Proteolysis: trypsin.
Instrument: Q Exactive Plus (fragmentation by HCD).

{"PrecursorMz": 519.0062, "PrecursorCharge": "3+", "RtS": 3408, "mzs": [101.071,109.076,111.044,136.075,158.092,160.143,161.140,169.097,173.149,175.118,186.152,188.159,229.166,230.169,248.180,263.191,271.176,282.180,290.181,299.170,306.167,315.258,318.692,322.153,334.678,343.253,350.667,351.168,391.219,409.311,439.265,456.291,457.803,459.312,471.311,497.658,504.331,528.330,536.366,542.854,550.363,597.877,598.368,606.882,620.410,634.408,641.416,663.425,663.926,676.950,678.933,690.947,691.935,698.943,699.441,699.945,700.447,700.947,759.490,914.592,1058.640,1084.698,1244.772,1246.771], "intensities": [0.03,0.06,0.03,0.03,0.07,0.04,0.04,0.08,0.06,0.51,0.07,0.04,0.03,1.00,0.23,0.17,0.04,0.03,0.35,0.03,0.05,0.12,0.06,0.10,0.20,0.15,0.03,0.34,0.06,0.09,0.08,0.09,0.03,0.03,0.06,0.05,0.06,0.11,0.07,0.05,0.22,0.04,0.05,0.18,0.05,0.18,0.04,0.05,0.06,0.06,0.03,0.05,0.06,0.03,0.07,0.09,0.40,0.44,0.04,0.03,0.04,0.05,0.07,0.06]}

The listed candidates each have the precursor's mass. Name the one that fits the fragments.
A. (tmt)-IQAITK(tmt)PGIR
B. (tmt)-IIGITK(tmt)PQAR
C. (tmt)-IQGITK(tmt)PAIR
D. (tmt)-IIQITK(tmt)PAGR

C, i.e. (tmt)-IQGITK(tmt)PAIR.

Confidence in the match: 99%
Matched peaks:
175.118 → y1
456.291 → y4
914.592 → y6
457.803 → y6^2
1084.698 → y8
542.854 → y8^2
606.882 → y9^2
343.253 → b1
471.311 → b2
528.330 → b3
641.416 → b4
550.363 → b6^2
634.408 → b8^2
690.947 → b9^2
158.092 → y1-17
271.176 → y2-17
439.265 → y4-17
597.877 → y9-18^2
598.368 → y9-17^2
315.258 → a1
282.180 → int PAI
299.170 → int QGI
101.071 → imm. Q
230.169 → tag ion